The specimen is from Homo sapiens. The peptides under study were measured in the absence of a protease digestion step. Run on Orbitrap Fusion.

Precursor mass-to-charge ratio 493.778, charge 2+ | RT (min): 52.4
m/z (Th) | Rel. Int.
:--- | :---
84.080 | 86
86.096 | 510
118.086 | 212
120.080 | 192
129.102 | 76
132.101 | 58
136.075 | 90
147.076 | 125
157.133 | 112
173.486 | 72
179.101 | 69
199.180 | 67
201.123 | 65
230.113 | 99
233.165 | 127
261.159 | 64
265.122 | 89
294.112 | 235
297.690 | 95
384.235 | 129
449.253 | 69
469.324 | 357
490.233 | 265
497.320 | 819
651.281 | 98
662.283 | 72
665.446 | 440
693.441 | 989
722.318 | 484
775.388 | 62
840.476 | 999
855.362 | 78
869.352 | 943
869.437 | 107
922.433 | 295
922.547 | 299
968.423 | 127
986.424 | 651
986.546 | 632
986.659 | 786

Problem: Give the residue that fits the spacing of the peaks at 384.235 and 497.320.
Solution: For a gap of 113.085, the match is leucine or isoleucine (L/I), with residue mass 113.084.

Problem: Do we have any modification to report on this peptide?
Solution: Yes (oxidation on M7).

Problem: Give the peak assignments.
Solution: y2 (147.076), y3 (294.112), y5 (490.233), b3 (384.235), b4 (497.320), b5++ (297.690), b6 (693.441), b7 (840.476), b8++ (449.253), y3-CH4SO (230.113), a4 (469.324), a6 (665.446), p (986.546), imm(L/I) (86.096)

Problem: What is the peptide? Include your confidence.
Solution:
- RLNLPVM(ox)GA	very strong

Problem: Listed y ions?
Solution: y2, y3 and y5.

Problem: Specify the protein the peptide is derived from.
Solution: Proline/serine-rich coiled-coil protein 1 (PSRC1, Q6PGN9), residues 337 to 345.

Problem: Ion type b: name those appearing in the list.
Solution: b3, b4, b5, b6, b7 and b8.